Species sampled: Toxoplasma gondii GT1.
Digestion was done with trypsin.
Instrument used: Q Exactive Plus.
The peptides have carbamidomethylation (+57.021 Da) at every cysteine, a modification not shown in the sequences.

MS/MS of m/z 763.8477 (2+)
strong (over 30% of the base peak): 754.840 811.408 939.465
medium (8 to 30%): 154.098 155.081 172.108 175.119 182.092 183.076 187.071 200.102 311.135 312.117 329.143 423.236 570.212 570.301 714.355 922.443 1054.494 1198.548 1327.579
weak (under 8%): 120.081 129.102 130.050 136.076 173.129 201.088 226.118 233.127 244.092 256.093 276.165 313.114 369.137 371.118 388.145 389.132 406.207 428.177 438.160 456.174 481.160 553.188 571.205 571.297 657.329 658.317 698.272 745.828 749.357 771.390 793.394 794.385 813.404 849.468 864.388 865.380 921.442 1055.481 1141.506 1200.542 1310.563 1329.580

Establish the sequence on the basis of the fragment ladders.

The precursor ion (m/z 763.8477, charge 2+) has a neutral mass of 1525.681 Da.

The y-ion series, read from the C-terminus, with a start of 19.018 (water plus a proton):
y1 175.119: +156.101 = R
y2 276.165: +101.046 = T
y3 423.236: +147.071 = F
y4 570.301: +147.065 = F
y5 657.329: +87.028 = S
y6 714.355: +57.026 = G
y7 811.408: +97.053 = P
y8 939.465: +128.057 = Q
y9 1054.494: +115.029 = D
y11 1198.548: +144.054 = a gap that could be G + S
y12 1327.579: +129.031 = E
From the end of the y ladder to the whole peptide (MH+): 199.11 = a gap that could be A + Q

The b series goes from the N-terminus, and its starting value is a proton (1.007):
b2 200.102: +199.095 = a gap that could be A + Q
b3 329.143: +129.041 = E

Result: [199.095 Da]E[144.054 Da]DQPGSFFTR, incomplete where a mass is shown.

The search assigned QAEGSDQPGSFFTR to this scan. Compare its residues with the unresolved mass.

199.095 = QA (calculated 199.096)
144.054 = GS (calculated 144.053)
Peptide mass: 1525.680 Da (calculated).

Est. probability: 0.99
Peak assignments: {"F immonium": 120.081, "internal PG": 155.081, "a2": 172.108, "y1": 175.119, "b2-H2O": 182.092, "b2-NH3": 183.076, "internal EG": 187.071, "b2": 200.102, "internal AE": 201.088, "internal QP": 226.118, "internal DQ": 244.092, "y2": 276.165, "b3-H2O": 311.135, "b3-NH3": 312.117, "b3": 329.143, "b4-NH3": 369.137, "internal GSDQ": 388.145, "internal EGSD": 389.132, "y7²⁺": 406.207, "y3": 423.236, "internal SDQP": 428.177, "b5-NH3": 456.174, "b6-H2O": 570.212, "y4": 570.301, "y5": 657.329, "b7-H2O": 698.272, "y6": 714.355, "precursor-H2O²⁺": 754.840, "y7-H2O": 793.394, "y7-NH3": 794.385, "y7": 811.408, "y8-NH3": 922.443, "y8": 939.465, "y9": 1054.494, "y11": 1198.548, "y12-NH3": 1310.563, "y12": 1327.579}